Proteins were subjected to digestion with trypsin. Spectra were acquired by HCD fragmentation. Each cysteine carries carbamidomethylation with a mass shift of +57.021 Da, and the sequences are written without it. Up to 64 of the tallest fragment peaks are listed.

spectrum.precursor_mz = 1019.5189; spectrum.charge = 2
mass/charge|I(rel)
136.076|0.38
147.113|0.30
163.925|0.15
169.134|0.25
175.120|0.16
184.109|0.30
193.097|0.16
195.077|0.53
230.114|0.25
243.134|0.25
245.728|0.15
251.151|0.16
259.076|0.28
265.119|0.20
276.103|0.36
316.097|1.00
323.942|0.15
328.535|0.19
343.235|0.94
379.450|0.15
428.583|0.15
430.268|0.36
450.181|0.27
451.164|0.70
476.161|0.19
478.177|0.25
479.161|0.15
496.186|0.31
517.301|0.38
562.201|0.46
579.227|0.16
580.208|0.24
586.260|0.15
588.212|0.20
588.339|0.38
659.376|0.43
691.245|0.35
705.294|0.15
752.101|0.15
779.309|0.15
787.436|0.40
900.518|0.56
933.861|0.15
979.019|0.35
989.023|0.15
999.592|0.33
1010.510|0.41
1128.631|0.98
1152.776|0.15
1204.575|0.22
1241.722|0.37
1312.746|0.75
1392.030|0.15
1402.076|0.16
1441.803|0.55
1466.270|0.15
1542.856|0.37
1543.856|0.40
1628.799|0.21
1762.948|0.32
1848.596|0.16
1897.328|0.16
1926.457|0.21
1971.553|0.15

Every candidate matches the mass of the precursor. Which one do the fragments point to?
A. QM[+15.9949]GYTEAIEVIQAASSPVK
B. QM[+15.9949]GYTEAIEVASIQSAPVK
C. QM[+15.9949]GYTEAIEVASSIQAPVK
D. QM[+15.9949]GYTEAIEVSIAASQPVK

The answer is A.

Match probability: 90%
Peak labels:
ion	m/z
imm(Y)	136.076
y1	147.113
int. AAS	230.114
int. IE	243.134
b2-NH3	259.076
int. YT	265.119
b2	276.103
b3-NH3	316.097
y3	343.235
y4	430.268
b4-H2O	478.177
b4-NH3	479.161
b4	496.186
y5	517.301
b5-H2O	579.227
b5-NH3	580.208
y6	588.339
y7	659.376
b7-H2O	779.309
y8	787.436
y9	900.518
y10	999.592
prec-H2O^2+	1010.510
y11	1128.631
y12	1241.722
y13	1312.746
y14	1441.803
y15	1542.856
y15 iso1	1543.856
y17	1762.948